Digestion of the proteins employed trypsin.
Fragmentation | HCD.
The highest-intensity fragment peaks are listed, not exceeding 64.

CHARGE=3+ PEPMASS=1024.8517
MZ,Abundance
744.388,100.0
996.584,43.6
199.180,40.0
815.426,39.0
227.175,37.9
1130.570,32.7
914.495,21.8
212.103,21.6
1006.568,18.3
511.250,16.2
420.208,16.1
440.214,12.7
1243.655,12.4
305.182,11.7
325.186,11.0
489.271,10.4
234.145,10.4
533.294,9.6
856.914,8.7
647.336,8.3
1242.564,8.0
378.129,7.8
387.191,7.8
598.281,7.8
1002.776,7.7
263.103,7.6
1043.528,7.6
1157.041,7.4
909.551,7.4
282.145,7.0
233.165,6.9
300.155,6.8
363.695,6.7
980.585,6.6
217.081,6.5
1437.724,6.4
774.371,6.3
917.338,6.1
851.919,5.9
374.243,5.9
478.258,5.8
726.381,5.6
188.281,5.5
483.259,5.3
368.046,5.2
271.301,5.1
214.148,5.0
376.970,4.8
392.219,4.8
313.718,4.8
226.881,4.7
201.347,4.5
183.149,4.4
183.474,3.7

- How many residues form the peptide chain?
  It contains 29 residues.

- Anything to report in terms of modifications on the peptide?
  No, there is none to report.

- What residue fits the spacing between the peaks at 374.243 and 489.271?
  Observed difference: 115.028. Matching residue: aspartate (D). Residue mass: 115.027.

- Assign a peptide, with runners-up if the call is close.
  LLFDPTTYKDGSGSTFVISEVAPNIDASK
Chance of being right: 0.99

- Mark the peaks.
  744.388 y(7); 199.180 a(2); 815.426 y(8); 227.175 b(2); 1130.570 y(11); 914.495 y(9); 212.103 internal PN; 511.250 internal PNIDA; 420.208 y(4); 440.214 internal PNID; 1243.655 y(12); 305.182 y(3); 325.186 internal PNI; 489.271 b(4); 234.145 y(2); 533.294 y(5); 856.914 b(16)-H2O++; 647.336 y(6); 598.281 internal PNIDAS; 263.103 internal FD; 1043.528 y(10); 282.145 internal PTT-H2O; 300.155 internal PTT; 363.695 y(7)-H2O++; 217.081 internal SE; 374.243 b(3); 726.381 y(7)-H2O

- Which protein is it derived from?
  prolyl oligopeptidase (CT1301, Q8KCV9), residues 108 to 136.

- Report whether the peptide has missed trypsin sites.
  Cleavage was missed after K9, for a total of 1.

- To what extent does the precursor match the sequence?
  Error in ppm: -0.2 (calculated m/z 1024.8519).